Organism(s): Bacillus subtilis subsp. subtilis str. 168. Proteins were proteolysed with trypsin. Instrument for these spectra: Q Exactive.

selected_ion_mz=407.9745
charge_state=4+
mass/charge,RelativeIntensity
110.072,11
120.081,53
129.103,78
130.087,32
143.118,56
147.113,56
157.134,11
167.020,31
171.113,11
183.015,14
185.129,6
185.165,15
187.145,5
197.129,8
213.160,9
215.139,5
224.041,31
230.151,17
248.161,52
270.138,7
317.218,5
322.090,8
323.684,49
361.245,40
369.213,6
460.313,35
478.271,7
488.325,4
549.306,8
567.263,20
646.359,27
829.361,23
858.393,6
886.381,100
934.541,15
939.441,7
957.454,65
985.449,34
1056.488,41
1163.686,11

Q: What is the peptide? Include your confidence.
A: SREGHFDGVAIVLTK
Confidence in the match: firm

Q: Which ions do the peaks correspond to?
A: imm. H at 110.072; imm. F at 120.081; y1-H2O at 129.103; y1-NH3 at 130.087; internal VA-CO at 143.118; y1 at 147.113; internal AI-CO at 157.134; internal VA at 171.113; internal AI at 185.129; internal IV-CO at 185.165; internal LT-CO at 187.145; internal LT-H2O at 197.129; internal IV at 213.160; internal LT at 215.139; y2-H2O at 230.151; y2 at 248.161; y3 at 361.245; y4 at 460.313; b5 at 567.263; b7 at 829.361; b8 at 886.381; a9 at 957.454; b9 at 985.449; b10 at 1056.488

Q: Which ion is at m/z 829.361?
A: That's b7 at m/z 829.361, in other words the first 7 residues (SREGHFD), charge 1+.